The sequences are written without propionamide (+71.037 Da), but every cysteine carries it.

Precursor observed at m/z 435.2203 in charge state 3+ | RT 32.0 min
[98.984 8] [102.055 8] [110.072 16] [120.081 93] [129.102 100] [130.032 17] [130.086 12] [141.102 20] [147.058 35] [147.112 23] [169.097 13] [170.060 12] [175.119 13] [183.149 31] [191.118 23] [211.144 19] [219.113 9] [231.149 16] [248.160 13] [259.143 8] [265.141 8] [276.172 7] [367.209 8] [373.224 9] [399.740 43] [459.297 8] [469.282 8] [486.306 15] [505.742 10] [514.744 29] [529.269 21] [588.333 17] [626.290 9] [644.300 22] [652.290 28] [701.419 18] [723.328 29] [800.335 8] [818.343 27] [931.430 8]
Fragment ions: y1-H2O = 129.102, immonium F = 120.081, int(PL-CO) = 183.149, y9(2+) = 514.744, y7 = 818.343, y1 = 147.112, y6 = 644.300, y5 = 529.269, int(PL) = 211.144, immonium H = 110.072, b4 = 486.306, y2 = 248.160, y1-NH3 = 130.086, y9-H2O(2+) = 505.742, b3 = 373.224, y6-H2O = 626.290, b2-NH3 = 259.143, b4-NH3 = 469.282, y5(2+) = 265.141, y7-H2O = 800.335, y8 = 931.430, y3-H2O = 367.209, b2 = 276.172
Call: KFPLCDGSHTK
Certainty: 0.99
Precursor mass error: +0.0 ppm; Explained intensity: 62%; Backbone bonds with an ion: 7 of 10; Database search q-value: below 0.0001; Protein: CDGSH iron-sulfur domain-containing protein 1 (CISD1, Q3ZBU2); Protein positions: 77-87; Taxon: Bos taurus; Observed mass: 1302.639 Da

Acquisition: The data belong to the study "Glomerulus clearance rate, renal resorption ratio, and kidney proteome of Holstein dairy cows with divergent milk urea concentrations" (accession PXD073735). The specimen is from Bos taurus. Experimental condition: strain: German Holstein; material: kidney cortex and medulla; medium: total mixed ration, 15% crude protein. The digest was prepared with trypsin. The spectra were recorded on Q Exactive HF.